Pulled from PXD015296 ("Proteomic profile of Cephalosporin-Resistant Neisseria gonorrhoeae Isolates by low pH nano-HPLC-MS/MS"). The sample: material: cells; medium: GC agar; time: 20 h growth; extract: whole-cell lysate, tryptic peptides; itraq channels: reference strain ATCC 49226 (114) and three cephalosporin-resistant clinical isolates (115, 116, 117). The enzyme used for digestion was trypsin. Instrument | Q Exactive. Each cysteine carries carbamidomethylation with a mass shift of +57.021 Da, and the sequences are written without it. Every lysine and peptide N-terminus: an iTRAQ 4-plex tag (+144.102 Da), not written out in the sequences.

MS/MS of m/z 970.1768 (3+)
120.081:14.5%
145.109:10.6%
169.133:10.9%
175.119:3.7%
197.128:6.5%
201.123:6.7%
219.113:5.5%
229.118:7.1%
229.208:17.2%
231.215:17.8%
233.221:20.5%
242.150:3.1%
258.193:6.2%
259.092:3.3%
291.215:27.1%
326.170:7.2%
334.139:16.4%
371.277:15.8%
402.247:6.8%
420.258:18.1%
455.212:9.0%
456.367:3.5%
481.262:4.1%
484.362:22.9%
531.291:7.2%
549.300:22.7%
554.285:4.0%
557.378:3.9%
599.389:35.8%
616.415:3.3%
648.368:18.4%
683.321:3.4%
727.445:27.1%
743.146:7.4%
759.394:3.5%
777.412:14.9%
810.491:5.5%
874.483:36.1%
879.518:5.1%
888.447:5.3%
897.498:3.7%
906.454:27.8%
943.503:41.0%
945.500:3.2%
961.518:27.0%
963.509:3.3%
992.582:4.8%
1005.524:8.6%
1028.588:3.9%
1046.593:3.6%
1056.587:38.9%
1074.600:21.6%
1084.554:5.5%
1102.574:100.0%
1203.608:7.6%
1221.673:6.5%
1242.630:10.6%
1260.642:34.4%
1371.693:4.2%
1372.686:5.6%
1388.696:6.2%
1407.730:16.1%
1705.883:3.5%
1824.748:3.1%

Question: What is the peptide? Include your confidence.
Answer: ILIDQM(+15.99)SIFADLQGTPVEEVEEK (prob. 99%)

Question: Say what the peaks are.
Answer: imm F = 120.081, intact tag = 145.109, PV-28 internal = 169.133, PV internal = 197.128, SI internal = 201.123, FA internal = 219.113, ID internal = 229.118, LQ internal = 242.150, b1 = 258.193, EE internal = 259.092, y1 = 291.215, PVE internal = 326.170, FAD internal = 334.139, b2 = 371.277, y2-18 = 402.247, y2 = 420.258, PVEE internal = 455.212, a3 = 456.367, b3 = 484.362, y3-18 = 531.291, y3 = 549.300, PVEEV internal = 554.285, b4 = 599.389, y4 = 648.368, PVEEVE internal = 683.321, b5 = 727.445, y5-18 = 759.394, y5 = 777.412, b6 = 874.483, y6-18 = 888.447, y6 = 906.454, b7-18 = 943.503, b7 = 961.518, y7 = 1005.524, b8-18 = 1056.587, b8 = 1074.600, y8-18 = 1084.554, y8 = 1102.574, b9 = 1221.673, y10-18 = 1242.630, y10 = 1260.642, y11 = 1388.696, b11 = 1407.730, b14 = 1705.883

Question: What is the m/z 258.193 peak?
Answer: m/z 258.193 is identified as b1, representing the first residue (I), charge 1+.